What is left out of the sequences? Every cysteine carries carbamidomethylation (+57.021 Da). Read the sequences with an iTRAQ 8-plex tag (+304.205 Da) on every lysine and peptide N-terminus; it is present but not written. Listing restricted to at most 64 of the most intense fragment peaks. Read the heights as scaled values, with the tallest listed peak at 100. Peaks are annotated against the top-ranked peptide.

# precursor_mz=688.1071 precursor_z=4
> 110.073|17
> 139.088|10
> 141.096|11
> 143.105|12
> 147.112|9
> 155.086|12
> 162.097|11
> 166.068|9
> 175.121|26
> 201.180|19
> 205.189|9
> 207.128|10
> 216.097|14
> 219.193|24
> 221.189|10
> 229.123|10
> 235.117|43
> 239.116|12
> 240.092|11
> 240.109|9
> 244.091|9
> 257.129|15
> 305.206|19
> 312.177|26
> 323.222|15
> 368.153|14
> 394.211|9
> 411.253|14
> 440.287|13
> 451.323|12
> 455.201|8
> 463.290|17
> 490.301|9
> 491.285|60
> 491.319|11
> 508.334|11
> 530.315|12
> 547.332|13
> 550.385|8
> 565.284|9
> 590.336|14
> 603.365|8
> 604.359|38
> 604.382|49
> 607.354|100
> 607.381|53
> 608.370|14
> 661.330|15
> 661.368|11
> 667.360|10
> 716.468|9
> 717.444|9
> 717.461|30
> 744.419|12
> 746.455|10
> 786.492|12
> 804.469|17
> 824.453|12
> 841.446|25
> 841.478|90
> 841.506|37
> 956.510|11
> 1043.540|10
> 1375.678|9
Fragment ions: y1 +R at 175.121; y2 +H at 312.177; y3 +V at 411.253; y6 +HPV at 744.419; y7 +P at 841.478; y8 +D at 956.510; y12 at 1375.678; b1 +W at 491.285; b2 +L at 604.382; b3 +L at 717.461; y5-NH3 at 590.336; y7-NH3 at 824.453; b4-H2O at 786.492; a1 at 463.290; ADG internal at 244.091; imm H at 110.073
Possible sequences:
1) WLLSQQQADGSFQDPHPVVHR (prob. 99%)
Molecular formula: C116[13C]7H185N36[15N]O35
Monoisotopic mass: 2748.4039 Da
Mass error: -1.7 ppm
Share of listed intensity explained: 34%
Cleavages seen: 10 of 20
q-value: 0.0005
Order taken from the database: S4-D9, G10-Q13, H16-V18

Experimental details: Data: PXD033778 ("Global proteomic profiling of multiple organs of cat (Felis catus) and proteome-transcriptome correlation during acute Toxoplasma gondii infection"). Sample source (organism): Felis catus. Cleaved with trypsin. Tandem mass spectra were obtained on TripleTOF 5600.